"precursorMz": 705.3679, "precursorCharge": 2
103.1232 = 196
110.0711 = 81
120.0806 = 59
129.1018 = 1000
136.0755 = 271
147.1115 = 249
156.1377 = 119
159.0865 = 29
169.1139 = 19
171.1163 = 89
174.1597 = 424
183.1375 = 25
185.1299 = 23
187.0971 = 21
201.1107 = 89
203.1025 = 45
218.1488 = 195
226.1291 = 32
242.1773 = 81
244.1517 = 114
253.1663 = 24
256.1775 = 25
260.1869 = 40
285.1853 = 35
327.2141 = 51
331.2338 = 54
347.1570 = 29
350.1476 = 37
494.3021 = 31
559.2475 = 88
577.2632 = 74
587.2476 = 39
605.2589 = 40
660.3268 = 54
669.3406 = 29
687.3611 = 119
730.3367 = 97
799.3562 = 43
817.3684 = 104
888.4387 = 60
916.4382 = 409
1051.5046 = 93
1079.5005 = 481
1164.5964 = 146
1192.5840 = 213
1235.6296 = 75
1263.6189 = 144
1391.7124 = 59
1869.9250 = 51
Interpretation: (ac)-SLSREDSVYLAK
Confidence: confident
Formula: C61H100N16O22
Bonds covered: 6 of 11
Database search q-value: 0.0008
Precursor neutral mass: 1408.721 Da
Stretches of unproven order: S1-D6
Annotated peaks: y1 +K 147.1115, y2 +A 218.1488, y3 +L 331.2338, y4 +Y 494.3021, b6 730.3367, b7 +S 817.3684, b8 +V 916.4382, b9 +Y 1079.5005, b10 +L 1192.5840, b11 +A 1263.6189, y1-18 129.1018, b7-18 799.3562, a8 888.4387, a9 1051.5046, a10 1164.5964, a11 1235.6296, imm(Y) 136.0755

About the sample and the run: The digest was prepared with trypsin.